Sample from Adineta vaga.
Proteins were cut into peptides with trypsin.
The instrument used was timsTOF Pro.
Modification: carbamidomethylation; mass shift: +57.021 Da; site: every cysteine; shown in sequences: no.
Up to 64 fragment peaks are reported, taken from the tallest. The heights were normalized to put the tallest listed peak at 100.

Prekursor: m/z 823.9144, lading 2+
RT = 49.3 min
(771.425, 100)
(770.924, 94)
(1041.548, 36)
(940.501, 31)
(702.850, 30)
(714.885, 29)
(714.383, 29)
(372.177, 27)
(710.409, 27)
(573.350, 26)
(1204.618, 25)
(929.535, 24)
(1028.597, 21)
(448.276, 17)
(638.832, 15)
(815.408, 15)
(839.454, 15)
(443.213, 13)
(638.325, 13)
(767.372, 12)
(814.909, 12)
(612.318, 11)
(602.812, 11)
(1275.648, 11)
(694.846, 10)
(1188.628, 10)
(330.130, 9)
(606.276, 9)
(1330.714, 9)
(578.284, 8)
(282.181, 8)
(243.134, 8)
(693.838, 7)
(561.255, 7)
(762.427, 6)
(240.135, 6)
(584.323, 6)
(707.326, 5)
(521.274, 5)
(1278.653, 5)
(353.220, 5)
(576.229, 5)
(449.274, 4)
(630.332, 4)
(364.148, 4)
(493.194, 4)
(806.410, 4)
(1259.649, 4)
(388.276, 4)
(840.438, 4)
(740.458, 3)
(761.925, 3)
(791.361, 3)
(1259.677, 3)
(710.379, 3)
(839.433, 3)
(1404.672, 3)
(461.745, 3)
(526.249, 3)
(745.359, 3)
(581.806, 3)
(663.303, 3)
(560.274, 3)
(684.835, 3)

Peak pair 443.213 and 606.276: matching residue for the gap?
A residue mass of 163.063, that of tyrosine (Y), matches the observed gap of 163.063.

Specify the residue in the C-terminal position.
R (arginine).

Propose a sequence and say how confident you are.
1. LEEAYTTEHWLVR: confident

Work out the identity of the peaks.
573.350: y4; 710.409: y5; 839.454: y6; 940.501: y7; 1041.548: y8; 521.274: y8^2; 1204.618: y9; 602.812: y9^2; 1275.648: y10; 638.325: y10^2; 702.850: y11^2; 767.372: y12^2; 243.134: b2; 372.177: b3; 443.213: b4; 606.276: b5; 707.326: b6; 461.745: y7-18^2; 693.838: y11-18^2; 578.284: a5; 814.909: parent-18^2; 815.408: parent-17^2; 330.130: internal EEA; 364.148: internal EAY; 493.194: internal EEAY; 638.832: y10^2 iso1

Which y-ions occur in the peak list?
y4, y5, y6, y7, y8, y9, y10, y11 and y12.

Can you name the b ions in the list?
b2, b3, b4, b5 and b6.